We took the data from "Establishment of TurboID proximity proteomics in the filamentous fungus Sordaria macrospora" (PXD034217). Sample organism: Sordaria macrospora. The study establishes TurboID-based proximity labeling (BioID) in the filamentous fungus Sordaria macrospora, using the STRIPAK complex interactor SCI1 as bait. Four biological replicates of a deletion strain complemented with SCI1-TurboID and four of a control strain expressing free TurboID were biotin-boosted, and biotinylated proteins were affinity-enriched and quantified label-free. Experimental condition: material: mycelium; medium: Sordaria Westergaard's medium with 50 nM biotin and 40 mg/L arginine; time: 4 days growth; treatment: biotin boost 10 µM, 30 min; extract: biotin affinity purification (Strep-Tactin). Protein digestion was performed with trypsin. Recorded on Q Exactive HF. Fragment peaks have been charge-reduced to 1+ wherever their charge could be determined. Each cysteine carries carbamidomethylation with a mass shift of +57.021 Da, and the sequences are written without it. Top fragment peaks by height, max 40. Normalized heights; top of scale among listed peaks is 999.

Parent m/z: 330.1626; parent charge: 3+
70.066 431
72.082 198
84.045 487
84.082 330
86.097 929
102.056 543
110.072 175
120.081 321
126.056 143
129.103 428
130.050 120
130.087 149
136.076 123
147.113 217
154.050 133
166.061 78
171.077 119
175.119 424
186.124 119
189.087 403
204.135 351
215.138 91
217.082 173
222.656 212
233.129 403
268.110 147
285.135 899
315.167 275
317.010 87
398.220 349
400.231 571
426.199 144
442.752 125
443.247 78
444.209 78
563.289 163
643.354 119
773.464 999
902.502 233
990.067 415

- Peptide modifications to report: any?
  No, none to report.

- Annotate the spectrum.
  * 147.113 = y1 +K
* 204.135 = y2 +G
* 285.135 = b2 +FH
* 398.220 = b3 +I
* 129.103 = y1-H2O
* 130.087 = y1-NH3
* 186.124 = y2-H2O
* 315.167 = y3-H2O
* 444.209 = y4-H2O
* 84.045 = immonium E-H2O
* 84.082 = immonium K-NH3
* 86.097 = immonium L/I
* 102.056 = immonium E
* 110.072 = immonium H
* 120.081 = immonium F

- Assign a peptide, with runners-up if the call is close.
  FHIEEEGK - 99%

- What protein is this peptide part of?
  Phosphoglycerate kinase (SMACR_03048, A0A8S8ZW14), residues 124 to 131.